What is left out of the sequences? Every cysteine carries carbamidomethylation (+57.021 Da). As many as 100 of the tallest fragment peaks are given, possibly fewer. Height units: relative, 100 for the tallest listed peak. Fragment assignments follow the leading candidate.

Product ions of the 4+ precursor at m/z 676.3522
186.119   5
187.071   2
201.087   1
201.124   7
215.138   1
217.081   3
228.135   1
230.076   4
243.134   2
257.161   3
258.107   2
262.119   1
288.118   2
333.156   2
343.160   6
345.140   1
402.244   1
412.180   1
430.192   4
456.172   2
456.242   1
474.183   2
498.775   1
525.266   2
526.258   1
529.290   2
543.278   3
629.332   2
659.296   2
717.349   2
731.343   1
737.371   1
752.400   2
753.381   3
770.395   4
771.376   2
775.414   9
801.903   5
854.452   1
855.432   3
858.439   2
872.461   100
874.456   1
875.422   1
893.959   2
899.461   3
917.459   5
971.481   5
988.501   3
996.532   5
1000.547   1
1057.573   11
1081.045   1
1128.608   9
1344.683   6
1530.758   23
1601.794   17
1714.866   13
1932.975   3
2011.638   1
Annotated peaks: 402.244: y3 +QVR, 775.414: y6 +PFE, 872.461: y7 +P, 1000.547: y8 +K, 1057.573: y9 +G, 529.290: y9^2, 1128.608: y10 +A, 629.332: y11^2 +E, 1344.683: y12 +S, 737.371: y13^2 +E, 1530.758: y14 +G, 1601.794: y15 +A, 1714.866: y16 +I, 1932.975: y18 +FA, 201.124: b2 +SI, 430.192: b4 +ND, 543.278: b5 +I, 770.395: b7 +IN, 917.459: b8 +F, 988.501: b9 +A, 257.161: y2-NH3, 854.452: y7-H2O, 855.432: y7-NH3, 412.180: b4-H2O, 525.266: b5-H2O, 526.258: b5-NH3, 752.400: b7-H2O, 753.381: b7-NH3, 899.461: b8-H2O, 971.481: b9-NH3, 187.071: internal GE, 201.087: internal EA, 217.081: internal ES, 228.135: internal IN, 230.076: internal ND, 258.107: internal EQ, 262.119: internal NF, 288.118: internal SEA, 333.156: internal NFA, 343.160: internal IND, 345.140: internal AGES, 456.242: internal INDI
Potential peptides: {"SINDIINFAIAGESEAGKPPFEQVR": "almost certain"}
Modifications: none
Calculated monoisotopic mass: 2701.3711 Da
Precursor error: +3.2 ppm
Bonds covered: 17 of 24
Protein match: MAP kinase kinase kinase (SMACR_02801, A0A8S9A2N4)
Protein positions: 313-337
Species: Sordaria macrospora
Residues the ladder does not order: S1-I2, N3-D4, I6-N7, P20-E22, Q23-R25

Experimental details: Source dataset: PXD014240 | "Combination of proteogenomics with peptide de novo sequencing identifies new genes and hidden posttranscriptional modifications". The biological source of the sample is Sordaria macrospora. Conditions of this sample: strain: R19027 (wild type); genotype: wild type; genome: PRJNA391581; material: mycelium; time: 7 days; medium: BMM liquid medium; method: trypsin digestion, pH 8. Digestion enzyme: trypsin.